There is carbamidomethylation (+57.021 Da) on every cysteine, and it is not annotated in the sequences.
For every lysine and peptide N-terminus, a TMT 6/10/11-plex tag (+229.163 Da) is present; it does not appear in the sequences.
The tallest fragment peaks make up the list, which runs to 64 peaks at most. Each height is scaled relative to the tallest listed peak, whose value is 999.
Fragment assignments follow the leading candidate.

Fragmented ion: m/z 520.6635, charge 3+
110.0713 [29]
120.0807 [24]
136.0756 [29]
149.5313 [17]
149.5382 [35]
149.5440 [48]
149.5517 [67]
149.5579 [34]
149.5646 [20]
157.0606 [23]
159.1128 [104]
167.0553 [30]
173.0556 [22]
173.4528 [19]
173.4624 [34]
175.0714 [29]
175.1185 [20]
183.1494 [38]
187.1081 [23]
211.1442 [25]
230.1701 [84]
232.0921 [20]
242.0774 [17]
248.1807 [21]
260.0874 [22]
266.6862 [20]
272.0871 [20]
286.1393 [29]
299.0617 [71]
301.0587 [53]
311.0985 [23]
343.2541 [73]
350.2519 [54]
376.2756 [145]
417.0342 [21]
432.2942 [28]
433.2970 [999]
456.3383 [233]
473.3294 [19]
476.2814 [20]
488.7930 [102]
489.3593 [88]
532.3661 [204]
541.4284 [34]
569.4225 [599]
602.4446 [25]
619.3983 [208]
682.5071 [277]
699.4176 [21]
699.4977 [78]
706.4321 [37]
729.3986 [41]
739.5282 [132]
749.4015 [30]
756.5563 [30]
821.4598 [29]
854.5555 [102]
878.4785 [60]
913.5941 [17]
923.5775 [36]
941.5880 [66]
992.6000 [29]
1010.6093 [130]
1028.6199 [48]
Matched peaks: int(SS-18) = 157.06, int(SV-28) = 159.11, int(GN(+0.98)) = 173.06, int(SS) = 175.07, int(SV) = 187.11, tag ion = 230.17, int(GN(+0.98)S-18) = 242.08, int(GN(+0.98)S) = 260.09, y3^2 = 266.69, int(IGN(+0.98)) = 286.14, b1 = 343.25, y1 = 376.28, y2 = 433.30, b2 = 456.34, y3 = 532.37, a3 = 541.43, b3 = 569.42, y4 = 619.40, b4 = 682.51, y5 = 706.43, b5 = 739.53, y6 = 821.46, b6 = 854.56, y7 = 878.48, a7 = 913.59, b7-18 = 923.58, b7 = 941.59, b8-18 = 1010.61, b8 = 1028.62
Best candidate: LLLIGN(+0.98)SSVGK (confidence 35%); else LLIIGN(+0.98)SSVGK (confidence 30%); else ILIIGN(+0.98)SSVGK (confidence 30%)
The I/L forms fit the peaks equally well.
Observed mass: 1558.969 Da

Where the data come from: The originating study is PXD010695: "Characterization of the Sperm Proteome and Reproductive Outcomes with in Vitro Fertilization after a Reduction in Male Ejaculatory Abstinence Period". The material is from Homo sapiens. The protease used was trypsin. Note that the data were acquired on Orbitrap Fusion with HCD fragmentation.